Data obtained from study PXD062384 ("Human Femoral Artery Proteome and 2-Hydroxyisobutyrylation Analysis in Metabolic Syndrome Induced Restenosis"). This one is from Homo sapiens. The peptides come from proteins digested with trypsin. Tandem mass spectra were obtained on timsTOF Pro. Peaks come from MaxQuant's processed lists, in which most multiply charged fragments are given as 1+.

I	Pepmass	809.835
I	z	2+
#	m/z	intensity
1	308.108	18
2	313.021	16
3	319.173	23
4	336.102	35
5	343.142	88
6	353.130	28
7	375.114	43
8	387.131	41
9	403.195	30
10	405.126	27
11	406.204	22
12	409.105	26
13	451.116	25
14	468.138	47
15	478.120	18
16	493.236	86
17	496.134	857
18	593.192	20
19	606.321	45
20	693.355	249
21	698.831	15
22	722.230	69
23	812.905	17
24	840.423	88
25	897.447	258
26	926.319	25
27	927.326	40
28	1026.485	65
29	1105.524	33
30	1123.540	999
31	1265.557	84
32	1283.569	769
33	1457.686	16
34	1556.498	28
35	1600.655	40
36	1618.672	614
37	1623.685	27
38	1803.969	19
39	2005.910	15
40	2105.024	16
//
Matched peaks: 1123.540 (y11), 496.134 (b3), 1283.569 (y12), 1618.672 (p), 897.447 (y9), 693.355 (y7), 840.423 (y8), 493.236 (y5), 1265.557 (y12-H2O), 722.230 (b5), 1026.485 (y10), 468.138 (a3), 606.321 (y6), 387.131 (int C(+57.02)PE), 336.102 (b2), 1105.524 (y11-H2O), 926.319 (b7), 319.173 (y3), 406.204 (y4), 593.192 (b4), 478.120 (b3-H2O), 308.108 (a2), 698.831 (y13²⁺)
Best candidate: C(+119.00)LC(+57.02)PEGFSLSSSGR - fairly confident
Monoisotopic mass: 1617.6585 Da
Share of listed intensity explained: 90%
Cleavages seen: 11 of 13
Species: Homo sapiens
Precursor neutral mass: 1617.655 Da
Order not shown by the fragments: S12-R14